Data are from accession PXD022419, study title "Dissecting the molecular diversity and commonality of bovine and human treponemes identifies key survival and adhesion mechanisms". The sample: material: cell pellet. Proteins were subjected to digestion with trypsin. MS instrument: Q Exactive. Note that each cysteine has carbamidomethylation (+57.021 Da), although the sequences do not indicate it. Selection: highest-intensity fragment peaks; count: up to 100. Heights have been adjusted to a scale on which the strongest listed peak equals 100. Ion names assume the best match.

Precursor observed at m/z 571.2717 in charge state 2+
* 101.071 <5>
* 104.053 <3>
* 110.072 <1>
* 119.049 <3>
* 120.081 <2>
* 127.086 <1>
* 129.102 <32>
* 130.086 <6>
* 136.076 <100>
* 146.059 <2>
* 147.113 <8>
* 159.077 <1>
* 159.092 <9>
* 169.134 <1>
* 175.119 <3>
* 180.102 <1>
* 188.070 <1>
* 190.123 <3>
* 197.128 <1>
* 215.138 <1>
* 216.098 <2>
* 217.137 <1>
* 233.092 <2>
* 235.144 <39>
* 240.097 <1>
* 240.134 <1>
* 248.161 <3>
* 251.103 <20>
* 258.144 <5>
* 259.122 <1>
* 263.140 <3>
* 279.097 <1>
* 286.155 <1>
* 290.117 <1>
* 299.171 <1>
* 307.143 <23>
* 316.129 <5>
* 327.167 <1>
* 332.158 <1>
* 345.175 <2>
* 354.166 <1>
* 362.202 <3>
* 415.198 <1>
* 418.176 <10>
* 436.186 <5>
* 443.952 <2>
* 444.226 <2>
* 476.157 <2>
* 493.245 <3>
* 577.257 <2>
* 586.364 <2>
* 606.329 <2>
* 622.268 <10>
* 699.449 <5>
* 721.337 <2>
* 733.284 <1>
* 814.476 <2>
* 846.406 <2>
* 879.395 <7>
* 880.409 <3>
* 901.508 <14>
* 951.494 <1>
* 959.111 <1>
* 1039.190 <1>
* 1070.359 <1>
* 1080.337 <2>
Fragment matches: 147.113 y1 | 307.143 y2 | 436.186 y3 | 622.268 y4 | 721.337 y5 | 879.395 y7 | 263.140 b2 | 129.102 y1-H2O | 130.086 y1-NH3 | 290.117 y2-NH3 | 418.176 y3-H2O | 332.158 b3-H2O | 235.144 a2 | 159.077 internal-SA | 240.134 internal-VSA-H2O | 258.144 internal-VSA | 286.155 internal-VW | 316.129 internal-WE | 415.198 internal-VWE | 444.226 internal-SAVW | 476.157 internal-WEC | 136.076 Y immonium | 159.092 W immonium
First choice: YVSAVWECK - firm, 99%
Molecular formula: C52H76N12O15S; Mass error: +1.3 ppm; Intensity explained: 71%; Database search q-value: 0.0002; Order not shown by the fragments: Y1-V2, S3-A4